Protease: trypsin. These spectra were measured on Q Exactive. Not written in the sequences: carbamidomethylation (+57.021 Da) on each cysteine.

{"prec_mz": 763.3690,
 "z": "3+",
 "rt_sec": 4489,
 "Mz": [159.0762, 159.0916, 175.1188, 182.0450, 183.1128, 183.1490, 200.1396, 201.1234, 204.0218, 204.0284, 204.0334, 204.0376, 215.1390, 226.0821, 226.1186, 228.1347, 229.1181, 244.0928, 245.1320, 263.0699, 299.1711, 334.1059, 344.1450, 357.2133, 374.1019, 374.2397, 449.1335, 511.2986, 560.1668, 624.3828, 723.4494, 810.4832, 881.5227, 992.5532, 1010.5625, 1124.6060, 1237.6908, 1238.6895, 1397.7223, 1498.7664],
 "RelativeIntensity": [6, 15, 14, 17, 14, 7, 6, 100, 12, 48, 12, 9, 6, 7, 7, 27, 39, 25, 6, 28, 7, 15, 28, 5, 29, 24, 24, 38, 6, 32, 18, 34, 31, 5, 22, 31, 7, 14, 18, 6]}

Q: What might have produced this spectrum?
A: VEDM[Oxidation]ADLTCLNEASVLHNLK (high)

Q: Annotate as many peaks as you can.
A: internal AS at 159.0762 | internal LN-CO at 200.1396 | a2 at 201.1234 | internal LT at 215.1390 | internal NE-H2O at 226.0821 | internal LN at 228.1347 | b2 at 229.1181 | internal NE at 244.0928 | internal DM[Oxidation] at 263.0699 | internal DM[Oxidation]A at 334.1059 | b3 at 344.1450 | y3-NH3 at 357.2133 | y3 at 374.2397 | internal DM[Oxidation]AD at 449.1335 | y4 at 511.2986 | y5 at 624.3828 | y6 at 723.4494 | y7 at 810.4832 | y8 at 881.5227 | y9-H2O at 992.5532 | y9 at 1010.5625 | y10 at 1124.6060 | y11 at 1237.6908 | y12 at 1397.7223 | y13 at 1498.7664